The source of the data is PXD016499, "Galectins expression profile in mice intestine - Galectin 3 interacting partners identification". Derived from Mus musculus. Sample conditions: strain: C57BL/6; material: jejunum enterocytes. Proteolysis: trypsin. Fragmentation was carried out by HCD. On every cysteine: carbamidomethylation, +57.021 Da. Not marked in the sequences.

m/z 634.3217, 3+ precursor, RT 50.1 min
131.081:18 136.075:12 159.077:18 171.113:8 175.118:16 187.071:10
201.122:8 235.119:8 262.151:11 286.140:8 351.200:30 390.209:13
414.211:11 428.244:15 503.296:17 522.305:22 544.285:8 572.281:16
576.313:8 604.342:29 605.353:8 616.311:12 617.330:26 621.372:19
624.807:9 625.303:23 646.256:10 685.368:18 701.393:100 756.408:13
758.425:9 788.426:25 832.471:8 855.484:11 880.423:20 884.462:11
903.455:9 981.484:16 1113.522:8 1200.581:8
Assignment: SALYHIAQNDSPTLQSR [99%]
Mods: none; Cleavages seen: 13 of 16; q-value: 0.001; Protein match: Serine/threonine-protein kinase TAO3 (Taok3, Q8BYC6); Protein positions: 228-244; Taxon: Mus musculus; Neutral mass: 1899.943 Da; Order not shown by the fragments: S1-A2, L3-H5
Peak assignments:
175.118  y_1
262.151  y_2
390.209  y_3
503.296  y_4
604.342  y_5
701.393  y_6
351.200  y_6++
788.426  y_7
903.455  y_8
159.077  b_2
572.281  b_5
685.368  b_6
756.408  b_7
884.462  b_8
1113.522  b_10
981.484  b_9-NH3
131.081  a_2
544.285  a_5
286.140  internal SPT
414.211  internal LYH
136.075  immonium Y